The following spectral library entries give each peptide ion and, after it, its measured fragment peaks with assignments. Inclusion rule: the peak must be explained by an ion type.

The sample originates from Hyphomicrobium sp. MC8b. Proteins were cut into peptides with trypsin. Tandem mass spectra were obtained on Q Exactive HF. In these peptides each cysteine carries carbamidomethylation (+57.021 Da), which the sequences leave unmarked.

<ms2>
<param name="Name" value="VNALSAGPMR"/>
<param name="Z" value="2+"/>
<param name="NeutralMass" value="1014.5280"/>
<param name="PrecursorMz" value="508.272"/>
<moz>72.081 86.097 87.056 112.087 127.087 141.066 155.081 158.092 159.076 175.119 186.087 186.124 197.092 214.119 226.120 267.145 268.130 285.155 286.123 289.133 299.174 386.185 403.213 443.208 460.232 531.270 601.276 618.302 713.377 731.384 802.426 916.465</moz>
<height>923 452 26 35 99 23 92 211 22 315 146 95 205 999 32 29 38 445 23 25 63 208 77 220 254 233 73 892 34 352 395 93</height>
<label>"imm V" "imm L/I" "imm N" "imm R-NH3" "internal GP-CO" "internal SA-H2O" "internal GP" "y1-NH3" "internal SA" "y1" "internal NA" "a2" "b2-NH3" "b2" "internal AGP" "b3-H2O" "b3-NH3" "b3" "internal GPM" "y2-NH3" "internal NAL" "y3-NH3" "y3" "y4-NH3" "y4" "y5" "y6-NH3" "y6" "y7-H2O" "y7" "y8" "y9"</label>
</ms2>
Chance of being right: 0.99